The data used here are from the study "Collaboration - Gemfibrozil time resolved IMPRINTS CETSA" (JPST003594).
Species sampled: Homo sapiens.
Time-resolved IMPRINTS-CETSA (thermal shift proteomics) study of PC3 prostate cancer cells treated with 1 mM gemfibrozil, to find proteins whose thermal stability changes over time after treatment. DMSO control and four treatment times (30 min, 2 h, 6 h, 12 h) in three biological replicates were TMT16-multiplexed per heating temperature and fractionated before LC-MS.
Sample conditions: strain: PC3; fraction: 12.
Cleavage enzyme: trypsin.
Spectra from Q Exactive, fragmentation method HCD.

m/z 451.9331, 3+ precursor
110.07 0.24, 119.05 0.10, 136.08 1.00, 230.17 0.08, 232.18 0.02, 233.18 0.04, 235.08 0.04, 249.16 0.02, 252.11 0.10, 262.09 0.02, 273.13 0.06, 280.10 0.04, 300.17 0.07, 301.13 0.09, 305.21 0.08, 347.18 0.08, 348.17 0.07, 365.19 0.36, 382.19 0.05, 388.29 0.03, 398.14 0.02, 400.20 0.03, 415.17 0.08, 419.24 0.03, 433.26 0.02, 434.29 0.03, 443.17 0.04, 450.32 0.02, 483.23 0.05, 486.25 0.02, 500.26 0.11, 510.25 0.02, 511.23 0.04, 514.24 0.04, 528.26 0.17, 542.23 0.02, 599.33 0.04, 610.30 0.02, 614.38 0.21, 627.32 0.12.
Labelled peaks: 614.38 y2 +YK[TMTpro], 365.19 b3 +LNH, 528.26 b4 +Y, 627.32 b5 +V, 434.29 y1-NH3, 347.18 b3-H2O, 348.17 b3-NH3, 510.25 b4-H2O, 511.23 b4-NH3, 610.30 b5-NH3, 500.26 a4, 599.33 a5, 252.11 NH internal, 273.13 HY-CO internal, 301.13 HY internal, 400.20 HYV internal, 415.17 NHY internal, 514.24 NHYV internal, 110.07 H immonium, 136.08 Y immonium, 305.21 whole tag
Candidate: LNHYVLYK[TMTpro], 0.95
Modifications: a TMTpro tag on K8; Chemical formula: C59[13C]7H101N13[15N]2O15; Matched intensity: 81%; Bonds covered: 4 of 7; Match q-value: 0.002; Species: Homo sapiens; Order taken from the database: L1-H3, Y7-K8